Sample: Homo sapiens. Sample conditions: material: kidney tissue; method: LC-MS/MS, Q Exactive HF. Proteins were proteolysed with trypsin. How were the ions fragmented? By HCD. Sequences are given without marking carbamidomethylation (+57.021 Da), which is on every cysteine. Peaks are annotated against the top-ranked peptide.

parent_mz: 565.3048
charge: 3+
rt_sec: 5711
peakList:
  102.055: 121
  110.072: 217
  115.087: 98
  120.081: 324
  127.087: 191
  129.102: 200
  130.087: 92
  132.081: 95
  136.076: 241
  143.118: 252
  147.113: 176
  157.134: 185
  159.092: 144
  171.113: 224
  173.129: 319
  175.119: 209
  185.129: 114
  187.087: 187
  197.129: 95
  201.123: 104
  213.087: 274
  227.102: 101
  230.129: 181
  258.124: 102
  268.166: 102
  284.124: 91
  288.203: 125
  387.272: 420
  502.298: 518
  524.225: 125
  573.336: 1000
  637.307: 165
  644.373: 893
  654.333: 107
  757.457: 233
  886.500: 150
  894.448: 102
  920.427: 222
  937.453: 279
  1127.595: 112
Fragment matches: y1 +R = 175.119, y2 +L = 288.203, y3 +V = 387.272, y4 +D = 502.298, y5 +A = 573.336, y6 +A = 644.373, y7 +L = 757.457, y8 +E = 886.500, b2 +AW = 258.124, b4 +EH = 524.225, b5 +I = 637.307, b7 +K[+43.0058]E = 937.453, b7-17 = 920.427, a2 = 230.129, internal LA-28 = 157.134, internal LA = 185.129, immonium E = 102.055, immonium H = 110.072, immonium W = 159.092
Sequence: AWEHIK[+43.0058]ELAADVLR 0.75 / [+43.0058]-AWEHIKELAADVLR 0.25
The peaks do not settle the modification site.
From protein: Aromatic-L-amino-acid decarboxylase (DDC, P20711)